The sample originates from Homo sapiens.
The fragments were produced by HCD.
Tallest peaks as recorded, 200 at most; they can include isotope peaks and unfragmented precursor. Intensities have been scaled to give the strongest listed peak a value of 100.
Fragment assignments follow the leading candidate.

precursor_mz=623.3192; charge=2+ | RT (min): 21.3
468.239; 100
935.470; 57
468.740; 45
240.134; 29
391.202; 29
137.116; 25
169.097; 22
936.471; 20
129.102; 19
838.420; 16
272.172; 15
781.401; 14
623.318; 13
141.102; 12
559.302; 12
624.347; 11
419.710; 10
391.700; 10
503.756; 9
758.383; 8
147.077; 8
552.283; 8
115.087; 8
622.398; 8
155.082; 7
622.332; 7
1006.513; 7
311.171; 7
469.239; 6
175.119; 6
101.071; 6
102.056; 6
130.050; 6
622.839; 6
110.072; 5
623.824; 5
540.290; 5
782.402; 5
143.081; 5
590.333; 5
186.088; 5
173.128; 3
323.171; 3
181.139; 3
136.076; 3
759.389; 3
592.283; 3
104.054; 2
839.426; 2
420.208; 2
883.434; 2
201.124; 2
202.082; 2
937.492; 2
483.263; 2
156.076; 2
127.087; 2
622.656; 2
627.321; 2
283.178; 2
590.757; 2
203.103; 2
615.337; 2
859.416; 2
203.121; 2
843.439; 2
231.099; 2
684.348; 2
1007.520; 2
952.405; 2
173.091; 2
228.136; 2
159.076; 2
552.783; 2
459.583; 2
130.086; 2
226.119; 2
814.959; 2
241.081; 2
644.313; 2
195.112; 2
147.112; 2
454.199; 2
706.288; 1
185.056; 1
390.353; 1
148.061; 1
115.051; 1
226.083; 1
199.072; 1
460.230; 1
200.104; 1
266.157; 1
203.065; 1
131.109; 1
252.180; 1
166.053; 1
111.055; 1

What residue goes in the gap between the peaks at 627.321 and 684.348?
Gap: 57.027 | Match: glycine (G) | Residue mass: 57.021

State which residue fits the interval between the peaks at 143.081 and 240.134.
Observed difference: 97.053. Matching residue: proline (P). Residue mass: 97.053.

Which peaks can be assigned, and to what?
GG internal (115.05) | a2 (115.09) | PG-CO internal (127.09) | AP-CO internal (141.10) | b2 (143.08) | PG internal (155.08) | AP internal (169.10) | y1 (175.12) | GSG internal (202.08) | APG internal (226.12) | b3 (240.13) | y2 (272.17) | a4 (283.18) | b4 (311.17) | PAPG internal (323.17) | y9 2+ (391.20) | y9 2+ isotope (391.70) | y10 2+ (419.71) | y10 2+ isotope (420.21) | y11 2+ (468.24) | y11 2+ isotope (468.74) | y11 2+ 2nd isotope (469.24) | y5 (483.26) | y12 2+ (503.76) | y6 (540.29) | y13 2+ (552.28) | y13 2+ isotope (552.78) | p 2+ (623.32) | p 2+ isotope (623.82) | y7 (627.32) | y8 (684.35) | y9 (781.40) | y9 isotope (782.40) | y10 (838.42) | y10 isotope (839.43) | y11 (935.47) | y11 isotope (936.47) | y12 (1006.51) | y12 isotope (1007.52)

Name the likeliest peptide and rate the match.
AAPAPGPGSGGPGPR - 99%

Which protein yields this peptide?
Protein phosphatase 1 regulatory subunit 14B (PPP1R14B, Q96C90), residues 13 to 27.

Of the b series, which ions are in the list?
b2, b3 and b4.